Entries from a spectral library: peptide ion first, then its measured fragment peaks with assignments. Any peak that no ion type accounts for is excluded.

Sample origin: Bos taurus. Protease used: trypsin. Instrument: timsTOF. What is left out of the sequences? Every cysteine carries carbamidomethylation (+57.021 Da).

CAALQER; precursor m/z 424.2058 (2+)
287.135   2 [y2-NH3]
303.111   3 [b3]
414.214   3 [y3-H2O]
416.191   3 [b4]
432.218   28 [y3]
442.225   2 [int(ALQE)]
528.274   3 [y4-NH3]
545.299   29 [y4]
599.308   9 [y5-NH3]
616.337   100 [y5]
687.375   45 [y6]
Estimated confidence: 0.99

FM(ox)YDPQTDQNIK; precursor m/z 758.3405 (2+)
295.111   19 [b2]
426.132   11 [int(M(ox)YD)]
440.160   4 [b3-H2O]
458.169   11 [b3]
472.241   14 [y8^2+]
502.294   11 [y4]
570.252   4 [int(PQTDQ)]
573.196   33 [b4]
611.283   5 [y10^2+]
684.811   5 [y11^2+]
718.369   10 [y6]
749.345   8 [prec-H2O^2+]
846.432   8 [y7]
899.371   4 [b7]
926.449   5 [y8-NH3]
943.474   100 [y8]
950.379   7 [b8-CH4SO]
1058.502   7 [y9]
1059.503   9 [y9 M+1]
1142.438   6 [b9]
1221.574   52 [y10]
1515.664   57 [prec]
Estimated confidence: 0.99